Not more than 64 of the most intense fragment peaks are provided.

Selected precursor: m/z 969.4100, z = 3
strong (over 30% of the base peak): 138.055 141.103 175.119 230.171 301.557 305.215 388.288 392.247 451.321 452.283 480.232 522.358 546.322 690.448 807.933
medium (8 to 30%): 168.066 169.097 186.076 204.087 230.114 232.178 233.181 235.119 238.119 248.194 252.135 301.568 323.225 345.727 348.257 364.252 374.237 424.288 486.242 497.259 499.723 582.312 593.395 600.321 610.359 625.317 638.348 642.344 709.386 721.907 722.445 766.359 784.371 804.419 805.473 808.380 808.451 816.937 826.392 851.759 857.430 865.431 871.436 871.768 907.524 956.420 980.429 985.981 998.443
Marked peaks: 175.119 = y1+, 452.283 = b1+, 638.348 = b3+, 709.386 = b4+, 808.451 = b5+, 907.524 = b6+, 610.359 = b9++, 642.344 = y5-H3PO4+, 721.907 = b12-H3PO4++, 807.933 = b14-H3PO4++, 424.288 = a1+, 305.215 = whole tag
Putative peptide: (tmtpro)-FGEAVVVGRPGS(ph)GDGDS(ph)DQS(ph)RNR (80%)

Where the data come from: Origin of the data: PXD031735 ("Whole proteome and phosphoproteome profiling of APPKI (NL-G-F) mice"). Derived from Mus musculus. Recorded for this sample: material: brain. Digestion was done with trypsin. Instrument used: Q Exactive HF. Fragmentation used: HCD.